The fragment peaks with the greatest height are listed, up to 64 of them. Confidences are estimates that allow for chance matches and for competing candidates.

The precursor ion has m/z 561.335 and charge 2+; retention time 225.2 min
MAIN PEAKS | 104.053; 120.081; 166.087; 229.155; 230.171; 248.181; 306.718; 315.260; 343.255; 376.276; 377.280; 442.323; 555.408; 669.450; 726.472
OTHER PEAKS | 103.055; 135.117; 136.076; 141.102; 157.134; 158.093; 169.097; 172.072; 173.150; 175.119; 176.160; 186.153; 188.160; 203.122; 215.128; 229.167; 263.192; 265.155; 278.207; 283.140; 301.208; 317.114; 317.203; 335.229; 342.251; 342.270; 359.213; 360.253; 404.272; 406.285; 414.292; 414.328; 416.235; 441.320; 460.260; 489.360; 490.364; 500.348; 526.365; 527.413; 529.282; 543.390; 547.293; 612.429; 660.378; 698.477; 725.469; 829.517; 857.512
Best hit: (tmt)-IVIGGGMVF, very strong, 99%
Mods: a TMT 6/10/11-plex tag on the N-terminus; Chemical formula: C50[13C]4H89N10[15N]O12S; Cleavages seen: 8 of 8; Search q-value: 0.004; Organism: Emiliania huxleyi; Cleavage: one end was not made by the enzyme
Annotation: 166.087 y1 | 265.155 y2 | 343.255 b1 | 442.323 b2 | 555.408 b3 | 612.429 b4 | 669.450 b5 | 726.472 b6 | 857.512 b7 | 315.260 a1 | 414.328 a2 | 527.413 a3 | 698.477 a6 | 829.517 a7 | 172.072 int. GGG | 104.053 Imm-M | 120.081 Imm-F | 230.171 cleaved tag

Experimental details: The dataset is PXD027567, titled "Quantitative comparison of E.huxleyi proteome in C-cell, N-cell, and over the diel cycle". The sample comes from Emiliania huxleyi. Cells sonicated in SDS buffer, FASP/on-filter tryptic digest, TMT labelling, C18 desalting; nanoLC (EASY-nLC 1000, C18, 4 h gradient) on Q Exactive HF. Digestion of the proteins employed trypsin. Fragment spectra were generated by HCD and measured on Q Exactive HF.